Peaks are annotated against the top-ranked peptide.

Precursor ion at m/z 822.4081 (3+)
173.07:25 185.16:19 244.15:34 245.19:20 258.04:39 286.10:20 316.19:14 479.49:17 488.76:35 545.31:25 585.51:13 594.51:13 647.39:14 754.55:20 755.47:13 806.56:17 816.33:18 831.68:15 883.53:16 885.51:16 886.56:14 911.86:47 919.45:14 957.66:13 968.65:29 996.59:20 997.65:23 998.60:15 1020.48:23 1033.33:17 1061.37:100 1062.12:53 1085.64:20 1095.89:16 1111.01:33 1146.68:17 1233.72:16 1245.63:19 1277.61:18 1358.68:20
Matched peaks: 806.56 y7; 919.45 y8; 1020.48 y9; 1277.61 y11; 647.39 b5; 488.76 b8++; 545.31 b9++; 1358.68 y12-H2O
First choice: [+57.0215]-HLSDHLSELVEQTLSDLEQSK
Match confidence: very low
Other possibilities: HLSDH[+57.0215]LSELVEQTLSDLEQSK, very low; H[+57.0215]LSDHLSELVEQTLSDLEQSK, very low
These differ only in where the modification sits.
Observed mass: 2464.202 Da

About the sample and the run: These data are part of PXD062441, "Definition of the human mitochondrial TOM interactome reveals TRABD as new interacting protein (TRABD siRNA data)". Organism of origin: Homo sapiens. Conditions of this sample: strain: HEK293 Flp-In T-REx; material: whole cell lysate; medium: SILAC DMEM high glucose with 10% dialyzed FBS; time: 72 h after siRNA transfection; silac mix: TRABD siRNA versus non-targeting siRNA. Proteins were cut into peptides with trypsin. Fragmentation was carried out by HCD, with Orbitrap Ascend as the instrument. Fragment tolerance: 0.5 m/z.